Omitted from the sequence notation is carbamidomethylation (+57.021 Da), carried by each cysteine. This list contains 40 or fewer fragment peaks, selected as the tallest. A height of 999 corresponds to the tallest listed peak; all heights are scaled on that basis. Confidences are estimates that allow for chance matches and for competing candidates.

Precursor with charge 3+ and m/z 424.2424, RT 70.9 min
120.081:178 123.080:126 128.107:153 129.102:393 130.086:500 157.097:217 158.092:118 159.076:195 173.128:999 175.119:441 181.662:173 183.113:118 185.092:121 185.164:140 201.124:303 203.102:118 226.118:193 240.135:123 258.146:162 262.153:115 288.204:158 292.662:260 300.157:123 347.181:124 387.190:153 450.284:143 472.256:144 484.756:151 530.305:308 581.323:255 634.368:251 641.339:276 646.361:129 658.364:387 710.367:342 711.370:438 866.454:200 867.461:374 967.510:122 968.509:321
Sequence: TVGELIQNQIR
Estimated confidence: 0.99
Modified residues: none
Precursor error: +1.0 ppm
Cleavages seen: 7 of 10
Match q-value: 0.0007
Order taken from the database: T1-V2, N8-Q9
Labelled peaks: 175.119 (y1); 288.204 (y2); 530.305 (y4); 658.364 (y5); 201.124 (b2); 258.146 (b3); 387.190 (b4); 158.092 (y1-NH3); 641.339 (y5-NH3); 183.113 (b2-H2O); 240.135 (b3-H2O); 173.128 (a2); 300.157 (int. GEL)

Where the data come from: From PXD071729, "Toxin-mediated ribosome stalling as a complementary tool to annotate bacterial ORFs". organism=Mycobacterium tuberculosis H37Rv. Enzyme used for proteolysis: trypsin. MS/MS acquired on Orbitrap Eclipse.